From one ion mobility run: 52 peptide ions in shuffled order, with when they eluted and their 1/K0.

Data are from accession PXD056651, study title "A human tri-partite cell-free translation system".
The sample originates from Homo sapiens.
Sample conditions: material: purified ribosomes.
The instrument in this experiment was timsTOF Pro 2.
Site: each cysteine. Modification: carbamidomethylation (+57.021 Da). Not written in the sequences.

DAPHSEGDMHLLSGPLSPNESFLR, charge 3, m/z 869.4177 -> 1/K0 0.984, RT 82.9 min
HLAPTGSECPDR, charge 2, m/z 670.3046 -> 1/K0 0.913, RT 15.2 min
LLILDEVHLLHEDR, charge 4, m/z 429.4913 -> 1/K0 0.775, RT 84.2 min
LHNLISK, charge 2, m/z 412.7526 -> 1/K0 0.759, RT 19.3 min
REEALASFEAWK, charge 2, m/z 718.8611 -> 1/K0 0.982, RT 62.0 min
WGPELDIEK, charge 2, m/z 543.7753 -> 1/K0 0.835, RT 65.7 min
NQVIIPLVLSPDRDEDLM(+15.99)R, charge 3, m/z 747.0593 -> 1/K0 0.919, RT 88.2 min
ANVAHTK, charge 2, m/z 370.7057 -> 1/K0 0.727, RT 0.7 min
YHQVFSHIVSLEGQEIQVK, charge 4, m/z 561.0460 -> 1/K0 0.869, RT 67.4 min
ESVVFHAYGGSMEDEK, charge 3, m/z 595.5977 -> 1/K0 0.836, RT 47.1 min
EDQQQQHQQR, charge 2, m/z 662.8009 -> 1/K0 0.898, RT 0.5 min
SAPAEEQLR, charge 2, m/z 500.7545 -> 1/K0 0.825, RT 18.9 min
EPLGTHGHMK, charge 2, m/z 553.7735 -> 1/K0 0.880, RT 9.3 min
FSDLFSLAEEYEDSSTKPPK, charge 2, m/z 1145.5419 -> 1/K0 1.325, RT 91.8 min
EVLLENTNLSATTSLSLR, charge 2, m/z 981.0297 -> 1/K0 1.183, RT 85.4 min
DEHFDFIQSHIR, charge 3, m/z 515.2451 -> 1/K0 0.784, RT 59.4 min
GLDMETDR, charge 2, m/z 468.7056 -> 1/K0 0.801, RT 25.0 min
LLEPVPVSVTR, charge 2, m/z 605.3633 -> 1/K0 0.901, RT 69.1 min
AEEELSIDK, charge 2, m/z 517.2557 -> 1/K0 0.830, RT 31.8 min
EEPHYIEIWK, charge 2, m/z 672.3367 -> 1/K0 0.965, RT 62.9 min
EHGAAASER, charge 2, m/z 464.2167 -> 1/K0 0.787, RT 1.8 min
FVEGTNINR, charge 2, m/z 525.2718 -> 1/K0 0.829, RT 28.5 min
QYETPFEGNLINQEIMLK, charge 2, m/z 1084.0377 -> 1/K0 1.193, RT 96.3 min
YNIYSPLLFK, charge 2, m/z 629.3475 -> 1/K0 0.921, RT 89.3 min
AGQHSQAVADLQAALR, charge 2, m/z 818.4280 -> 1/K0 1.044, RT 53.2 min
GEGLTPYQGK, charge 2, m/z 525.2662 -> 1/K0 0.842, RT 27.1 min
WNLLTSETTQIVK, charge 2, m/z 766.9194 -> 1/K0 1.047, RT 82.1 min
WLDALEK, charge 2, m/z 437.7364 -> 1/K0 0.769, RT 58.0 min
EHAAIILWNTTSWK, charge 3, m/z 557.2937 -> 1/K0 0.759, RT 78.8 min
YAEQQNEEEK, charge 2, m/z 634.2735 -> 1/K0 0.914, RT 9.3 min
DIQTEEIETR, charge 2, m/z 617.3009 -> 1/K0 0.904, RT 35.6 min
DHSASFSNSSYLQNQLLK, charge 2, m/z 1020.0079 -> 1/K0 1.170, RT 67.6 min
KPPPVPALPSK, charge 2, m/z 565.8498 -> 1/K0 0.919, RT 40.1 min
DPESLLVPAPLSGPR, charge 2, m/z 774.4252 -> 1/K0 1.030, RT 89.2 min
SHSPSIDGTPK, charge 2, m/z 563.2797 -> 1/K0 0.864, RT 14.3 min
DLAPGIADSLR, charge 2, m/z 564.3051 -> 1/K0 0.902, RT 67.1 min
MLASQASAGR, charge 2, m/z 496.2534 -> 1/K0 0.765, RT 16.6 min
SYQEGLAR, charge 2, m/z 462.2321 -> 1/K0 0.783, RT 19.7 min
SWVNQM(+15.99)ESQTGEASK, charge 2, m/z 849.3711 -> 1/K0 1.025, RT 27.1 min
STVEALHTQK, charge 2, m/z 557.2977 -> 1/K0 0.909, RT 14.2 min
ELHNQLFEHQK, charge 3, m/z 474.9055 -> 1/K0 0.738, RT 23.1 min
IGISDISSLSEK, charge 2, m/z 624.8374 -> 1/K0 0.915, RT 68.9 min
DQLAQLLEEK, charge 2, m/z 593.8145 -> 1/K0 0.884, RT 73.3 min
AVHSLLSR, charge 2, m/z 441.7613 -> 1/K0 0.813, RT 22.0 min
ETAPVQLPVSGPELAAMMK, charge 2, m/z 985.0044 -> 1/K0 1.152, RT 100.6 min
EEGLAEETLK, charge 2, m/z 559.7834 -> 1/K0 0.893, RT 37.5 min
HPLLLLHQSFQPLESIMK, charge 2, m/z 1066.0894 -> 1/K0 1.263, RT 91.5 min
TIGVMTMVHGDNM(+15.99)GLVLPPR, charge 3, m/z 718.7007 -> 1/K0 0.976, RT 81.8 min
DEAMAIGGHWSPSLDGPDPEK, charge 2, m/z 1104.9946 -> 1/K0 1.228, RT 71.5 min
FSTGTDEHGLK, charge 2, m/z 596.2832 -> 1/K0 0.889, RT 20.3 min
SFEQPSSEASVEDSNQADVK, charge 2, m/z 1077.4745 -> 1/K0 1.151, RT 40.1 min
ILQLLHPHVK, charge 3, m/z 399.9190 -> 1/K0 0.715, RT 44.6 min